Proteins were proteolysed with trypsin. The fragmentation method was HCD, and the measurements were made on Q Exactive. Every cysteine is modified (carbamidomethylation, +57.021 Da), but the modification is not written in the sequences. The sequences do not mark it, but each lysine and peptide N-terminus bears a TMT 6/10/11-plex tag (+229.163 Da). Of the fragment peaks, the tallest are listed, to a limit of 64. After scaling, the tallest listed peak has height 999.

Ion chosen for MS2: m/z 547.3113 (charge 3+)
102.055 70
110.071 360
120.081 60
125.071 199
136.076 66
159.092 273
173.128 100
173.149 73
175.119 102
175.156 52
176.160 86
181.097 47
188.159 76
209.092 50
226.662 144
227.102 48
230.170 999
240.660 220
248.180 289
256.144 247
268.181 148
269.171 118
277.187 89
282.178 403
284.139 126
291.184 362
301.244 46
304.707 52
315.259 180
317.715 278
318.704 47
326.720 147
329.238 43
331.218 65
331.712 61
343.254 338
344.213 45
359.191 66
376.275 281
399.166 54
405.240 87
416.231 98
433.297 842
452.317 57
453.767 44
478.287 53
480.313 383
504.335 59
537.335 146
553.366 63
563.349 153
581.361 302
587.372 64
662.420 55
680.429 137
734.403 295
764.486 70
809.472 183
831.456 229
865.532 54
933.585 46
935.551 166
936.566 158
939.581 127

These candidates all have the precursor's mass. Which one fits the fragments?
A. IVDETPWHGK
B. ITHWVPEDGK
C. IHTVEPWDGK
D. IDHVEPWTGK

C, peptide IHTVEPWDGK.

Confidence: almost certain, 99%
Ion assignments:
102.055 imm(E)
110.071 imm(H)
159.092 imm(W)
209.092 internal EP-H2O
227.102 internal EP
230.170 intact tag
240.660 b2^2
256.144 internal PW-CO
282.178 b3-H2O^2
284.139 internal PW
291.184 b3^2
315.259 a1
331.712 b4-H2O^2
343.254 b1
359.191 y4-NH3^2
376.275 y1
399.166 internal PWD
405.240 b5^2
416.231 y5^2
433.297 y2
452.317 a2
453.767 b6^2
480.313 b2
553.366 a3
563.349 b3-H2O
581.361 b3
662.420 b4-H2O
680.429 b4
734.403 y4
809.472 b5
831.456 y5